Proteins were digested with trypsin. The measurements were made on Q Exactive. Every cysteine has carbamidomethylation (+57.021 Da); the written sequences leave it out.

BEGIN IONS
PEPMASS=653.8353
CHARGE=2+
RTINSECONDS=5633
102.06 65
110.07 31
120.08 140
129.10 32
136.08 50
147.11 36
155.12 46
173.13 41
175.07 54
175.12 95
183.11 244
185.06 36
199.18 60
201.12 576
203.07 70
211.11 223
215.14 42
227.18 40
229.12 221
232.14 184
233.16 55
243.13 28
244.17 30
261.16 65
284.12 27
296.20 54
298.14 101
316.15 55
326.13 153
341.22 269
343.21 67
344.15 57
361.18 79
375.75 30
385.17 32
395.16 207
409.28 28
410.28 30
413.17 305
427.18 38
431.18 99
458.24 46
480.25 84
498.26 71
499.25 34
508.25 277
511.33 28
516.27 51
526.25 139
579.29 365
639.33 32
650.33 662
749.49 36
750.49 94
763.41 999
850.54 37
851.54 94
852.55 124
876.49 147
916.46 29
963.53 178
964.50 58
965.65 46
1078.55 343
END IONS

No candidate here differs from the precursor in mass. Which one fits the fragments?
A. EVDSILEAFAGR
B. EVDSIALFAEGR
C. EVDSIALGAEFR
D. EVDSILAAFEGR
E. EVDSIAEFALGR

D fits best.

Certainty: 99%
Fragment ions: 175.12 is y1 +R, 232.14 is y2 +G, 361.18 is y3 +E, 508.25 is y4 +F, 579.29 is y5 +A, 650.33 is y6 +A, 763.41 is y7 +L, 876.49 is y8 +I, 963.53 is y9 +S, 1078.55 is y10 +D, 229.12 is b2 +EV, 344.15 is b3 +D, 431.18 is b4 +S, 211.11 is b2-H2O, 326.13 is b3-H2O, 413.17 is b4-H2O, 526.25 is b5-H2O, 639.33 is b6-H2O, 102.06 is a1, 201.12 is a2, 316.15 is a3, 175.07 is DS-CO internal, 185.06 is DS-H2O internal, 199.18 is IL-CO internal, 203.07 is DS internal, 227.18 is IL internal, 120.08 is imm F